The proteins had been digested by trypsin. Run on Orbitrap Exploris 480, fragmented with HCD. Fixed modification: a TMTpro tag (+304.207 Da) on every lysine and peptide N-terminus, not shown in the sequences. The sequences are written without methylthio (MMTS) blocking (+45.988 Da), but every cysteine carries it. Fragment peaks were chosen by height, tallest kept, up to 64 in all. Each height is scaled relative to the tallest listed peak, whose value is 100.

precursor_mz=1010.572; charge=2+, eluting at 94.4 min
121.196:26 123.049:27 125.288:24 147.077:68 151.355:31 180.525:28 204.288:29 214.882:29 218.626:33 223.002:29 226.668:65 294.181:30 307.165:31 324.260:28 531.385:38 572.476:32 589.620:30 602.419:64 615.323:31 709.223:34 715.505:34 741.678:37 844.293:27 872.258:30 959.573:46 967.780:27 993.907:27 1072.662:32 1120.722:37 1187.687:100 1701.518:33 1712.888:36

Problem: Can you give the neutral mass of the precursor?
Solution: That works out to 2019.129 Da: (m/z − 1.00728) × 2.

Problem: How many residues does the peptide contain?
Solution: Its length is 15 residues.

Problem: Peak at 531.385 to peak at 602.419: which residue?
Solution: Difference 71.034, in line with alanine (A) (residue mass 71.037).

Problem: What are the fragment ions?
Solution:
147.077	y1
531.385	b2
602.419	b3
715.505	b4
959.573	b6
1072.662	b7
1187.687	b8

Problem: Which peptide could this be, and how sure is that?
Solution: LLAIEDIDPTLVYIQ
Conf.: 0.99

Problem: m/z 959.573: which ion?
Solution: m/z 959.573: b6, the first 6 residues (LLAIED), charge 1+.

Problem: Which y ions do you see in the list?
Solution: y1.

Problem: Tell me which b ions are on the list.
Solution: b2, b3, b4, b6, b7 and b8.

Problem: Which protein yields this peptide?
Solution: Cleavage stimulation factor subunit 3 (CSTF3, Q12996), residues 366 to 380.